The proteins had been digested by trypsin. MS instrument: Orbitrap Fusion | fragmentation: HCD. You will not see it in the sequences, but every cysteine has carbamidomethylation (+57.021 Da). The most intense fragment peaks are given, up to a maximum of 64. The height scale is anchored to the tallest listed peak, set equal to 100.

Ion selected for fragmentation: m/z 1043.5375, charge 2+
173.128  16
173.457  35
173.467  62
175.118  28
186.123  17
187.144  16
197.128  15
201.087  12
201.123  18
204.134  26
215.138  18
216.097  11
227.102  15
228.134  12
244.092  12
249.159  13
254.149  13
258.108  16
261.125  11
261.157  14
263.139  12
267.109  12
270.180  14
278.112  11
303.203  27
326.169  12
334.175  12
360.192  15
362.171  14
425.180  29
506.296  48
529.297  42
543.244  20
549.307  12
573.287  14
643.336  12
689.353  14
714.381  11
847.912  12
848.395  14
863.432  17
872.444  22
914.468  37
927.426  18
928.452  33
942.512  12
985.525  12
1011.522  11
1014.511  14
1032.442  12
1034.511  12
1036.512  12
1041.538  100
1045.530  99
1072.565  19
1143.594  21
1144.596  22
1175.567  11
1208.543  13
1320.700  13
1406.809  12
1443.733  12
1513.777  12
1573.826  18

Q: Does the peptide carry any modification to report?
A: No modifications to list.

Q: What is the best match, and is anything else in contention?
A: TKDDIEQIASISAANPEVGK
Assignment confidence: secure, 99%
Competing matches: none

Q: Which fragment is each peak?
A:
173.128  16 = ?
173.457  35 = ?
173.467  62 = ?
175.118  28 = ?
186.123  17 = y2-H2O
187.144  16 = ?
197.128  15 = ?
201.087  12 = ?
201.123  18 = ?
204.134  26 = y2
215.138  18 = ?
216.097  11 = ?
227.102  15 = ?
228.134  12 = ?
244.092  12 = ?
249.159  13 = ?
254.149  13 = ?
258.108  16 = ?
261.125  11 = ?
261.157  14 = ?
263.139  12 = ?
267.109  12 = ?
270.180  14 = ?
278.112  11 = ?
303.203  27 = y3
326.169  12 = ?
334.175  12 = ?
360.192  15 = ?
362.171  14 = ?
425.180  29 = ?
506.296  48 = ?
529.297  42 = y5
543.244  20 = ?
549.307  12 = ?
573.287  14 = b5
643.336  12 = y6
689.353  14 = ?
714.381  11 = y7
847.912  12 = ?
848.395  14 = ?
863.432  17 = ?
872.444  22 = y9
914.468  37 = ?
927.426  18 = ?
928.452  33 = ?
942.512  12 = ?
985.525  12 = y10
1011.522  11 = ?
1014.511  14 = b9
1032.442  12 = ?
1034.511  12 = parent-H2O 2+
1036.512  12 = ?
1041.538  100 = ?
1045.530  99 = ?
1072.565  19 = y11
1143.594  21 = y12
1144.596  22 = y12 isotope
1175.567  11 = ?
1208.543  13 = ?
1320.700  13 = ?
1406.809  12 = ?
1443.733  12 = b14
1513.777  12 = y15
1573.826  18 = ?

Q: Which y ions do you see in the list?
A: y2, y3, y5, y6, y7, y9, y10, y11, y12 and y15.

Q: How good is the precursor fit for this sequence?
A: m/z (calc) = 1043.5368; error = +0.7 ppm.

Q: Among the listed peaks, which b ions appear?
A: b5, b9 and b14.